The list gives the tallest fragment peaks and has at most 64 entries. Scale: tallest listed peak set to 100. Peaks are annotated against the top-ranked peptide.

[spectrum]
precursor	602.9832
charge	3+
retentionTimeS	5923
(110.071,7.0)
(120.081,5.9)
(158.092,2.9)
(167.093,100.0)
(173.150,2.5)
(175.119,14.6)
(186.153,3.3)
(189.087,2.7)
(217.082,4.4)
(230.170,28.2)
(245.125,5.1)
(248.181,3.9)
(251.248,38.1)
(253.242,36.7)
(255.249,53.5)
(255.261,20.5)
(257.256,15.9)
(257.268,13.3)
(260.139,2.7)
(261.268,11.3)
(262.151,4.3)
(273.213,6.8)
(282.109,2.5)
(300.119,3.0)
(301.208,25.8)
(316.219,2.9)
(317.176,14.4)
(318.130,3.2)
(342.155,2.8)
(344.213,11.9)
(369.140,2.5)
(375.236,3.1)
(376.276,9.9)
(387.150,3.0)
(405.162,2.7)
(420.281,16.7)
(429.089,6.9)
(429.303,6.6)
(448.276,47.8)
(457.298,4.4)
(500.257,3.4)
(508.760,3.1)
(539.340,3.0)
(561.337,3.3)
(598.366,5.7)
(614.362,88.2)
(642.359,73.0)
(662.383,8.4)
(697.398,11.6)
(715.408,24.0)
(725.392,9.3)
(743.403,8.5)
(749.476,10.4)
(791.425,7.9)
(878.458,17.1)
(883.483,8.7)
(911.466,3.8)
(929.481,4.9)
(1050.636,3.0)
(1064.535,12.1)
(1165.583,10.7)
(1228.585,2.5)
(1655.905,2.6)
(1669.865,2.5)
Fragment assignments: y1 +R at 175.12, y2 +S at 262.15, y3 +L at 375.24, y5 +SV at 561.34, y6 +T at 662.38, y7 +E at 791.43, y8 +S at 878.46, y9 +W at 1064.54, y10 +T at 1165.58, b1 +[TMT6plex]-A at 301.21, b2 +F at 448.28, b3 +H[Carbamidomethyl] at 642.36, b4 +T at 743.40, b5 +W at 929.48, b6 2+ +S at 508.76, y1-NH3 at 158.09, y2-NH3 at 245.13, b4-H2O at 725.39, b5-H2O at 911.47, b8-H2O at 1228.59, a1 at 273.21, a2 at 420.28, a3 at 614.36, a4 at 715.41, int. TS at 189.09, int. SE at 217.08, int. SET-H2O at 300.12, int. SET at 318.13, int. FH[Carbamidomethyl] at 342.16, int. SETS at 405.16, imm H at 110.07, imm F at 120.08, whole tag at 230.17
Assignment: [TMT6plex]-AFH[Carbamidomethyl]TWSETSVLSR (confidence 90%)
Molecular formula: C78[13C]4H124N21[15N]O24; Calculated mass: 1805.9263 Da; Explained intensity: 53%; Bond coverage: 11 of 12; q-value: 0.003; Source protein: Methylmalonate-semialdehyde/malonate-semialdehyde dehydrogenase [acylating], mitochondrial (A0A3Q2EJU0); Measured neutral mass: 1805.928 Da; Order not fixed by the main ion series: S9-V10

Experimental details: The sample is from Cyprinodon variegatus. The sample: run type: fraction series; material: liver; sex: male; TMT mix: 5 ethinyl estradiol 100 ng/L pools and 5 solvent control (DMSO) pools; time: 7 days exposure. Proteins were subjected to digestion with trypsin. Source instrument: LTQ Orbitrap Elite.